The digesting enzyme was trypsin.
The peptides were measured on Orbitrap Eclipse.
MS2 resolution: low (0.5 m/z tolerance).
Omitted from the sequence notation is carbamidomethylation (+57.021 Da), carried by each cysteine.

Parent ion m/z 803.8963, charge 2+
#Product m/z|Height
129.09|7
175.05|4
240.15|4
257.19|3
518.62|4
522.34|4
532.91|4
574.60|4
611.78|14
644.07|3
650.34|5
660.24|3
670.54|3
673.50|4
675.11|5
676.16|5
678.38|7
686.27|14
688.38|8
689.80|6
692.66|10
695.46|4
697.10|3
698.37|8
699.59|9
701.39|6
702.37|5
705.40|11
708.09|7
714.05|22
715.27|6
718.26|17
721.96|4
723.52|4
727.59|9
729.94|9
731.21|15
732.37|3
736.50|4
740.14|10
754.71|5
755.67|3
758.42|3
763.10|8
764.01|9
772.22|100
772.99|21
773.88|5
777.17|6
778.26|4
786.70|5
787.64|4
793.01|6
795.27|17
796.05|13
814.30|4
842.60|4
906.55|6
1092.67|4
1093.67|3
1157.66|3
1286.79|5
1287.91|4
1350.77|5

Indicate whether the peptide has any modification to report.
Yes, as follows: oxidation on M12.

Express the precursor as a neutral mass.
1605.778 Da. Working: subtract the proton mass 1.00728 from the m/z, then multiply by 2.

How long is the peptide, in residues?
13 residues long.

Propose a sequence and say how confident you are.
1) KQEESVQKQEAM(ox)R 0.99

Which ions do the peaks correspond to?
175.05 y1
522.34 y4
650.34 y5
906.55 y7
1092.67 y9
611.78 y10²⁺
1350.77 y11
740.14 y12²⁺
257.19 b2
701.39 b6
240.15 b2-NH3
1093.67 y9+i